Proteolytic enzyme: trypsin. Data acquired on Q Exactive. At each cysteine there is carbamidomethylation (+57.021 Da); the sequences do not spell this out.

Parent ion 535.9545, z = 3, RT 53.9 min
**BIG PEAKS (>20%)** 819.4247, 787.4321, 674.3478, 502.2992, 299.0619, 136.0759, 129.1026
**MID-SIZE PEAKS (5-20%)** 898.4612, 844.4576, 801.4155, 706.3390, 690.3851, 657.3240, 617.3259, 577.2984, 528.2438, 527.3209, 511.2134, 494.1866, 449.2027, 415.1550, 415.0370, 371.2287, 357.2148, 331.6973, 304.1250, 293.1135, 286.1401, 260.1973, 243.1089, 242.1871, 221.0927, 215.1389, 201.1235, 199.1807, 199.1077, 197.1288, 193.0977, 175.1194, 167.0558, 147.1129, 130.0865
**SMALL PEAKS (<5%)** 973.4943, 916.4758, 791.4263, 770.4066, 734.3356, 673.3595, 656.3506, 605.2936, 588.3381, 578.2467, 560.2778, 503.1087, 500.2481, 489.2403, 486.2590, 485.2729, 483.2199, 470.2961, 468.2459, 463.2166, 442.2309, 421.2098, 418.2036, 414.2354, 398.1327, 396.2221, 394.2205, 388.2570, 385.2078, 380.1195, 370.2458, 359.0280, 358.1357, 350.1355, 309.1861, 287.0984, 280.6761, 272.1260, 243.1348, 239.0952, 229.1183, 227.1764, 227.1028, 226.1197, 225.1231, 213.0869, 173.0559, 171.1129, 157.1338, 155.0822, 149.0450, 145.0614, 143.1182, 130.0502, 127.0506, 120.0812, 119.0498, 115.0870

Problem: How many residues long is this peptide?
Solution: A total of 14 residues.

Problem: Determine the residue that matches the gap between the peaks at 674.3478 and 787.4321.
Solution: Gap of 113.0843 observed, consistent with residue mass 113.0841 for leucine or isoleucine (L/I).

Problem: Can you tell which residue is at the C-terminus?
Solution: Lysine, symbol K.

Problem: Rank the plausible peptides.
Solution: LKDLGYELGDNQLK
Confidence: confident, 99%

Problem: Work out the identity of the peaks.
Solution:
m/z 129.1026: y1-H2O
m/z 130.0865: y1-NH3
m/z 136.0759: imm(Y)
m/z 143.1182: LG-CO internal
m/z 145.0614: GD-CO internal
m/z 147.1129: y1
m/z 171.1129: LG internal
m/z 173.0559: GD internal
m/z 193.0977: GY-CO internal
m/z 201.1235: DL-CO internal
m/z 215.1389: EL-CO internal
m/z 221.0927: GY internal
m/z 225.1231: EL-H2O internal
m/z 229.1183: DL internal
m/z 242.1871: b2
m/z 243.1089: NQ internal
m/z 243.1348: EL internal
m/z 260.1973: y2
m/z 286.1401: DLG internal
m/z 287.0984: GDN internal
m/z 293.1135: YE internal
m/z 350.1355: GYE internal
m/z 357.2148: b3
m/z 358.1357: DNQ internal
m/z 370.2458: y3-H2O
m/z 371.2287: y3-NH3
m/z 388.2570: y3
m/z 394.2205: y7^2
m/z 414.2354: KDLG internal
m/z 415.1550: GDNQ internal
m/z 449.2027: DLGY internal
m/z 463.2166: LGYE internal
m/z 470.2961: b4
m/z 485.2729: y4-NH3
m/z 486.2590: b9-H2O^2
m/z 502.2992: y4
m/z 527.3209: b5
m/z 617.3259: y5
m/z 657.3240: y6-NH3
m/z 673.3595: b6-NH3
m/z 674.3478: y6
m/z 690.3851: b6
m/z 770.4066: y7-NH3
m/z 787.4321: y7
m/z 791.4263: a7
m/z 801.4155: b7-H2O
m/z 819.4247: b7
m/z 898.4612: y8-H2O
m/z 916.4758: y8

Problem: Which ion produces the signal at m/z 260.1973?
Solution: That peak, m/z 260.1973, is y2: the last 2 residues (LK), charge 1+.

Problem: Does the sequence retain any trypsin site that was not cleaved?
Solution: The chain stayed uncut after K2, which makes 1.

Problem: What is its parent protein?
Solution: 2-isopropylmalate synthase (leuA, A1B9A2), residues 342 to 355.